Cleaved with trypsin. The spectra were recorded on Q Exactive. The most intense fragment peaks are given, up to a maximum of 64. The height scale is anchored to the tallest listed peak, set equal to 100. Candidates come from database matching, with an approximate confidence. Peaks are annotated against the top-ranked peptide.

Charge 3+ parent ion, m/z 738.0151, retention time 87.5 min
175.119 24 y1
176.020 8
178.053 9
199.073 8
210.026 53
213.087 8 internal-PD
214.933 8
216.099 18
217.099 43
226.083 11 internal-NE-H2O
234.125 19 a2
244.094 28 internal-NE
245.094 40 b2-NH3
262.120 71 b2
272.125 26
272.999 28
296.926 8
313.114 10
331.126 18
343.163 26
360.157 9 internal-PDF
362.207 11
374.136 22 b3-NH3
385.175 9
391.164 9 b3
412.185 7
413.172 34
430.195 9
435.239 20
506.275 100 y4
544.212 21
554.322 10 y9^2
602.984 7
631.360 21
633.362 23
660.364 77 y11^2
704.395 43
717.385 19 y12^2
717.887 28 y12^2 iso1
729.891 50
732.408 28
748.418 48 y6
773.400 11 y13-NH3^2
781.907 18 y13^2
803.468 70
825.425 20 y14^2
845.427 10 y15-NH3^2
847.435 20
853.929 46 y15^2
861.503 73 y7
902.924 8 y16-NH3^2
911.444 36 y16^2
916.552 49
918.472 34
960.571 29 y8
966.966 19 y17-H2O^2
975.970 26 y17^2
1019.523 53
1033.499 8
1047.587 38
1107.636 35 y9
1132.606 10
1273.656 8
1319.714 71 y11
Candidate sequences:
  FNEDGSENPDFVLNKPAYR - confident, 99%
Calculated mass: 2211.0233 Da | Mass error: +0.1 ppm | Intensity explained: 53% | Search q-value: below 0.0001 | Precursor neutral mass: 2211.023 Da
Likely interfering peptide: QSDVMIVAGTLTNK (2+), giving b2 216.099, b3 331.126, y3 362.207, b4 430.195, y6 633.362, y7 704.395, y8 803.468, y9 916.552, y10 1047.587